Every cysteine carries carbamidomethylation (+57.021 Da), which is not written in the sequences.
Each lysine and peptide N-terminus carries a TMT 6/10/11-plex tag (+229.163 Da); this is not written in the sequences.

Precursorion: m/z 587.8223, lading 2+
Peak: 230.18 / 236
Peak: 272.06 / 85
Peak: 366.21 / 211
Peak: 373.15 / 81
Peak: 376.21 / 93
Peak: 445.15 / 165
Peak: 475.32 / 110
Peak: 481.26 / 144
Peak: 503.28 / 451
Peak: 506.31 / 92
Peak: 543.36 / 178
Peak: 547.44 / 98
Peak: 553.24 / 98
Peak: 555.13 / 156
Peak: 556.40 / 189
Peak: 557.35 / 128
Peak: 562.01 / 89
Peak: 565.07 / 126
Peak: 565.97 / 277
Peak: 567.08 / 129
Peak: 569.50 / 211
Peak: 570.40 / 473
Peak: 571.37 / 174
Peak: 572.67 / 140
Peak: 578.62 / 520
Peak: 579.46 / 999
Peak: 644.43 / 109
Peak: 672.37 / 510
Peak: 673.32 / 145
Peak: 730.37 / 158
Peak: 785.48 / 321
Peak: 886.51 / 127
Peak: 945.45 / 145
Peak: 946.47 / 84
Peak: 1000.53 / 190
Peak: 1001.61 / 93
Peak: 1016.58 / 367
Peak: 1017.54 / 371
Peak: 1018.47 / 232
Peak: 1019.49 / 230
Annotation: 503.28 = y4+, 543.36 = b3+, 672.37 = b4+, 785.48 = b5+, 886.51 = b6+, 1000.53 = b7+, 373.15 = y3-NH3+, 578.62 = precursor-H2O++, 673.32 = b4+ 13C, 1001.61 = b7+ 13C
Top candidate: GQQEITNR
ID confidence: very strong
Also possible: none found
Modifications: only the fixed ones
Theoretical neutral mass: 1173.6305 Da
Mass error: -0.4 ppm
Bonds covered: 5 of 7
Source protein: Interferon-induced GTP-binding protein Mx2 (MX2, P20592)
Species: Homo sapiens
Observed mass: 1173.630 Da

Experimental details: Origin (species): Homo sapiens. Cleaved with trypsin. Setup: Orbitrap Fusion, CID. The fragment scans are low resolution (about ±0.5 m/z).